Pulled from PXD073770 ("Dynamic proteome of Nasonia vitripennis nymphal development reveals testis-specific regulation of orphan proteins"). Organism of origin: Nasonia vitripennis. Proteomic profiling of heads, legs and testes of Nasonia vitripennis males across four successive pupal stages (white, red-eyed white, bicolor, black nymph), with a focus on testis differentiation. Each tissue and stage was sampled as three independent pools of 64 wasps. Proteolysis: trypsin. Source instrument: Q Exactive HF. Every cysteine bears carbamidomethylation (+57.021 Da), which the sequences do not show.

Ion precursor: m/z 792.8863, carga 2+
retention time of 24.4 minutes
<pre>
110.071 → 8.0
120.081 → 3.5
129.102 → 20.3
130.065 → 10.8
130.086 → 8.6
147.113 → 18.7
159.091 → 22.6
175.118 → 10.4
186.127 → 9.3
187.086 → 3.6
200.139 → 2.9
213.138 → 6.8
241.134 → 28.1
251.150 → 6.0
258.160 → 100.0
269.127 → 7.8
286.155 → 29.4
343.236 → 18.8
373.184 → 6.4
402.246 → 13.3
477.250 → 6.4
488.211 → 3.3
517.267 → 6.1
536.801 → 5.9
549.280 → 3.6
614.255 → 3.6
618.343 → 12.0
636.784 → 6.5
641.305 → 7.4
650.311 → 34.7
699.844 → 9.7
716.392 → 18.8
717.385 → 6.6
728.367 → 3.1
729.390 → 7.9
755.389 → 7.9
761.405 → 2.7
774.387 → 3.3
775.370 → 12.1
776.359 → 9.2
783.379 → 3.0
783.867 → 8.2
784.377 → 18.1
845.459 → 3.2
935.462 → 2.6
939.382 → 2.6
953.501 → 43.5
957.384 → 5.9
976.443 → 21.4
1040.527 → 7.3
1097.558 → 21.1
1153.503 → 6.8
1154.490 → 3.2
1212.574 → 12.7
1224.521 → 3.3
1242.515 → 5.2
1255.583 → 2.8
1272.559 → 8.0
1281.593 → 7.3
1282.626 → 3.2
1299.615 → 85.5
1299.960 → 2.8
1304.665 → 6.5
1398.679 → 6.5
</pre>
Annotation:
ion	m/z
y(1)+	147.113
y(3)+	343.236
y(6)+	618.343
y(9)+	953.501
y(9)++	477.250
y(10)+	1040.527
y(11)+	1097.558
y(11)++	549.280
y(12)+	1212.574
y(13)+	1299.615
y(13)++	650.311
y(14)+	1398.679
y(14)++	699.844
b(2)+	286.155
b(3)+	373.184
b(4)+	488.211
b(12)+	1242.515
y(1)-H2O+	129.102
y(1)-NH3+	130.086
y(13)-H2O+	1281.593
y(13)-H2O++	641.305
b(6)-H2O+	614.255
b(12)-H2O+	1224.521
a(2)+	258.160
parent-H2O++	783.867
parent-NH3++	784.377
imm. H	110.071
imm. W	159.091
Suggested sequence: WVSDGSPTHSSTPVK (confidence 0.99)
Molecular formula: C69H105N19O24
Mass error: +0.0 ppm
Explained intensity: 67%
Cleavages seen: 9 of 14
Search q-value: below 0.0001
Order taken from the database: P7-H9, S10-T12, P13-V14